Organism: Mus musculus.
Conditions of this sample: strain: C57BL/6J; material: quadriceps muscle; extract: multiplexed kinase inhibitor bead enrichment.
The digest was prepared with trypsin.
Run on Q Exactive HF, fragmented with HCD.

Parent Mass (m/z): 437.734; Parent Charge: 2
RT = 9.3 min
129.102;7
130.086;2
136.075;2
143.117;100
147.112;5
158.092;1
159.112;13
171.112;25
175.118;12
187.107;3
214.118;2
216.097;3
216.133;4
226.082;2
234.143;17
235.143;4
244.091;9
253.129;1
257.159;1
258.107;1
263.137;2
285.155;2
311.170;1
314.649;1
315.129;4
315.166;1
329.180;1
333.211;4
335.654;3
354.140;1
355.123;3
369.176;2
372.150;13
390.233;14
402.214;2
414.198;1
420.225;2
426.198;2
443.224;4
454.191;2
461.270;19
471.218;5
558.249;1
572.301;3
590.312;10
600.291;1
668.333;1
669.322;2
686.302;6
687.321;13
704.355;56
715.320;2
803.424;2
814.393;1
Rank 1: AVNEAGVSK
Match probability: 0.99
Modified residues: none
Share of listed intensity explained: 78%
Cleavages seen: 8 of 8
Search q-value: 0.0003
Source protein: Titin (Ttn, A2ASS6)
Position in protein: 17882-17890
Organism: Mus musculus
Precursor neutral mass: 873.453 Da
Peak annotations: y1-18 129.102, y1-17 130.086, a2 143.117, y1 147.112, b2 171.112, y4-17(2+) 187.107, int VN 214.118, int NE-28 216.097, y2-18 216.133, int NE-18 226.082, y2 234.143, int NE 244.091, a3 257.159, int EAG 258.107, b3 285.155, int NEA 315.129, int AGVS 315.166, y3 333.211, int NEAG 372.150, y4 390.233, y8(2+) 402.214, b4 414.198, y5 461.270, y6-18 572.301, y6 590.312, y7 704.355, y8 803.424